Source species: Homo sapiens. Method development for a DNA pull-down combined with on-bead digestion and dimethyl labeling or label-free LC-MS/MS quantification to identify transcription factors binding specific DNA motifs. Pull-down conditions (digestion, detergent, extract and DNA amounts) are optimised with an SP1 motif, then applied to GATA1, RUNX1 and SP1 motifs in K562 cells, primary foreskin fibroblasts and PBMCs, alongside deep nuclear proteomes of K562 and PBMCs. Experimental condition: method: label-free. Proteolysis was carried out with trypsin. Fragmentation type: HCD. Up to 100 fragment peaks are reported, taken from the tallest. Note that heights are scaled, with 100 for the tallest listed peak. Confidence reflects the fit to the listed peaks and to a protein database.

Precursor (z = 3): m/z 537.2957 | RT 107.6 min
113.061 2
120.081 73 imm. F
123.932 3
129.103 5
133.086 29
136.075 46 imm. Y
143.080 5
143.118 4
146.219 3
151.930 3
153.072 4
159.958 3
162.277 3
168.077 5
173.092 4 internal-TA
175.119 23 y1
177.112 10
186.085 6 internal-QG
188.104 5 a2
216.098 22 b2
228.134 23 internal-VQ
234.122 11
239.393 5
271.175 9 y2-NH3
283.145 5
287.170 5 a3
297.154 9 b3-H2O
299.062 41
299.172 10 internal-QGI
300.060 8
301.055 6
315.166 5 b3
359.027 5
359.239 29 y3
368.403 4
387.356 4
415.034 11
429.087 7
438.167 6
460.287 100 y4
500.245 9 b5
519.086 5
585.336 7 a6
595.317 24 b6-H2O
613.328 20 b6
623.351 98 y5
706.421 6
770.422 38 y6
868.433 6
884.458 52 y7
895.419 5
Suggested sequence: NTVQGIINFYTALR
Match confidence: 99%
Modified residues: none
Chemical formula: C73H116N20O21
Precursor mass error: +1.8 ppm
Share of listed intensity explained: 74%
From protein: Midasin (MDN1, Q9NU22)
Species: Homo sapiens
Measured neutral mass: 1608.865 Da
Residues the ladder does not order: N1-T2, Q4-G5, A12-L13